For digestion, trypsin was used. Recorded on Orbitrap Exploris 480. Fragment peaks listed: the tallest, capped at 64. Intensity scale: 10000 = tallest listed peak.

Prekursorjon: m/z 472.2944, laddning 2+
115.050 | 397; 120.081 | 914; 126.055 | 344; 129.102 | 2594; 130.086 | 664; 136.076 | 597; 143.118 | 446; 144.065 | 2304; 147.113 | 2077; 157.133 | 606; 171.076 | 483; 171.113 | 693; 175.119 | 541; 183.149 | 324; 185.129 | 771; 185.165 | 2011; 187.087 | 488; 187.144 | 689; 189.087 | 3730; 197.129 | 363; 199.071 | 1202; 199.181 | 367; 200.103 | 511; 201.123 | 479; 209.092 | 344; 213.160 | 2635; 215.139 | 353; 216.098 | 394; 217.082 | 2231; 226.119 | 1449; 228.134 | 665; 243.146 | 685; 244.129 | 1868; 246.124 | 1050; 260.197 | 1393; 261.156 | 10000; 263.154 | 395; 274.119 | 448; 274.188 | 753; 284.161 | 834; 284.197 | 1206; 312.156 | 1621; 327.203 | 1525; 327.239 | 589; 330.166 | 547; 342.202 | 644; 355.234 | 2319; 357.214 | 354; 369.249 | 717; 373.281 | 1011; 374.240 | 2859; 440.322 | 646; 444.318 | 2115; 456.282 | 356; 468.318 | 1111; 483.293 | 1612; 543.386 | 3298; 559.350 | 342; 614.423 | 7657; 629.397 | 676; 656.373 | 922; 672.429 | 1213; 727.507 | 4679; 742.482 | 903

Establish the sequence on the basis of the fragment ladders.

Precursor (2+) at m/z 472.2944: neutral mass 942.574 Da.

y ions, from the C-terminus, starting at water plus a proton (19.018):
y1 147.113: +128.095 = K
y2 260.197: +113.084 = L/I
y3 373.281: +113.084 = L/I
y4 444.318: +71.037 = A
y5 543.386: +99.068 = V
y6 614.423: +71.037 = A
y7 727.507: +113.084 = L/I
Spacing between the final y ion and MH+: 216.07 = a gap, perhaps D + T, or E + S

b ladder, read from the N-terminal end, beginning with a proton (1.007):
b2 217.082: +216.075 = a gap, perhaps D + T, or E + S
b3 330.166: +113.084 = L/I

These steps get as far as <gap 216.075>LAVALLK, leaving the gaps open. I and L are not distinguished.

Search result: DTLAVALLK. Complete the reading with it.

- DT: calculated 216.075, observed 216.075
Total: 942.575 Da calculated, 942.574 Da from the precursor.

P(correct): 0.99
Fragment ions: y6 = 614.423 | y7 = 727.507 | a2 = 189.087 | y5 = 543.386 | y1-H2O = 129.102 | internal-LAVA = 355.234 | b2 = 217.082 | y4 = 444.318 | y1 = 147.113 | b3-H2O = 312.156 | y2 = 260.197 | internal-LAV = 284.197 | b2-H2O = 199.071 | y3 = 373.281 | y1-NH3 = 130.086 | b3 = 330.166